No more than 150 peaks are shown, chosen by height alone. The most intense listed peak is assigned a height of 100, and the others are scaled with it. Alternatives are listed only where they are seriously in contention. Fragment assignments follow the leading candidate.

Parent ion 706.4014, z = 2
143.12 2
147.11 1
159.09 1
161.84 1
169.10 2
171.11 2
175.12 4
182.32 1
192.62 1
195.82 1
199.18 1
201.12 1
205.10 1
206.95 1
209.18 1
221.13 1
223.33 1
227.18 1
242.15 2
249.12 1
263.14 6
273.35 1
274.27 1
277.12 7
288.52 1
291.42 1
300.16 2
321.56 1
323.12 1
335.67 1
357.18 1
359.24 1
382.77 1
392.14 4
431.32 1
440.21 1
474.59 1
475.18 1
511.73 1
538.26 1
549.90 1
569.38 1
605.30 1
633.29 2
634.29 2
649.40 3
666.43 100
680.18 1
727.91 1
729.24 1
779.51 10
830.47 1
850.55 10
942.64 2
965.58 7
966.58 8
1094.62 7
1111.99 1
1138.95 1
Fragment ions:
m/z 175.12: y1 +R
m/z 359.24: y3 +AL
m/z 569.38: y5 +PI
m/z 666.43: y6 +P
m/z 779.51: y7 +L
m/z 850.55: y8 +A
m/z 965.58: y9 +D
m/z 1094.62: y10 +E
m/z 171.11: b2 +GL
m/z 633.29: b6
m/z 649.40: y6-NH3
m/z 143.12: a2
m/z 605.30: a6
m/z 249.12: FE-CO internal
m/z 277.12: FE internal
m/z 300.16: DAL internal
m/z 392.14: FED internal
m/z 966.58: y9 13C
Proposed peptide: GLFEDALPPIALR
How sure: 0.99
PTMs: none; Elemental formula: C66H106N16O18; Mass error: +0.8 ppm; Share of listed intensity explained: 77%; Bonds covered: 9 of 12; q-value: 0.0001; Measured neutral mass: 1410.788 Da; Order not fixed by the main ion series: G1-L2, P9-I10, A11-L12

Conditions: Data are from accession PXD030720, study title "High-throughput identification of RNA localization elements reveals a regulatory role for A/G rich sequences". The sample was sourced from Mus musculus. Sample details: material: RNA pull-down eluate from differentiated neuronal cell lysate; extract: desthiobiotinylated RNA affinity purification. The proteins underwent trypsin digestion. Recorded on Q Exactive HF. Where isotope peaks gave a fragment's charge, it was converted to its singly charged m/z.